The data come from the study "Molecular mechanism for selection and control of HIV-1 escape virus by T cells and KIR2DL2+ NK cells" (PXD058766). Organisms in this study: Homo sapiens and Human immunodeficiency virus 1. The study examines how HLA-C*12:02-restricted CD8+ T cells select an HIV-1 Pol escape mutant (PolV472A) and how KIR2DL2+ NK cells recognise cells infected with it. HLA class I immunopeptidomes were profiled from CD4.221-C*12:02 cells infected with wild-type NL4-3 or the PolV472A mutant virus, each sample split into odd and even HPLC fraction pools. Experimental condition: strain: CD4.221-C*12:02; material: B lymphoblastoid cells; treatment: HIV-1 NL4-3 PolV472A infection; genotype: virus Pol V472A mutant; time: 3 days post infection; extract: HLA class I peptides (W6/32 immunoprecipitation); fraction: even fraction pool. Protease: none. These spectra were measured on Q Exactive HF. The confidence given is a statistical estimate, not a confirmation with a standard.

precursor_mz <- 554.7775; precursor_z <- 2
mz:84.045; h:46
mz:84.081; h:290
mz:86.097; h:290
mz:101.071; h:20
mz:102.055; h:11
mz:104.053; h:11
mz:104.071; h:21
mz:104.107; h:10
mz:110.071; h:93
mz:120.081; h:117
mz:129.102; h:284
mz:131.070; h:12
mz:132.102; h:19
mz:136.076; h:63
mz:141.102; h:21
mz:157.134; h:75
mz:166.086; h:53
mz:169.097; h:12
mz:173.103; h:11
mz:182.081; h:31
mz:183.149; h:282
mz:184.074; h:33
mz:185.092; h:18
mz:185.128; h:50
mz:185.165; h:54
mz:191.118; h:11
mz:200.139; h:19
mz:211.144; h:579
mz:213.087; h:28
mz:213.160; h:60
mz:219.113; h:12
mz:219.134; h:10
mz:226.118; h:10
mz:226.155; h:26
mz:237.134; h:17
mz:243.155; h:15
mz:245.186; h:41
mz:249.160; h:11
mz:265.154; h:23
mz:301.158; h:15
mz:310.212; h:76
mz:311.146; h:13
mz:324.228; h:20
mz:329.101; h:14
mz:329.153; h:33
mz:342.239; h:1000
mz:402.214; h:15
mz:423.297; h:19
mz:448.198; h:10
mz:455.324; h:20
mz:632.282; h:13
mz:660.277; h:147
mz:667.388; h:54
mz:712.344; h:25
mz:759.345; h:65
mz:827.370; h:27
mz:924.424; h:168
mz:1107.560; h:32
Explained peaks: y1 = 166.086; y2 = 265.154; y3 = 402.214; y5 = 712.344; y6 = 827.370; y7 = 924.424; b2 = 185.128; a2 = 157.134; int FYH = 448.198; int PDFYH = 660.277; int PDFYHV = 759.345; imm(L/I) = 86.097; imm(H) = 110.071; imm(F) = 120.081; imm(Y) = 136.076
Top hit: LAPDFYHVF
Match confidence: 0.99
Molecular formula: C56H73N11O13
Theoretical neutral mass: 1107.5389 Da
Precursor error: +1.4 ppm
Share of listed intensity explained: 27%
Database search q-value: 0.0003
Protein's organism: Homo sapiens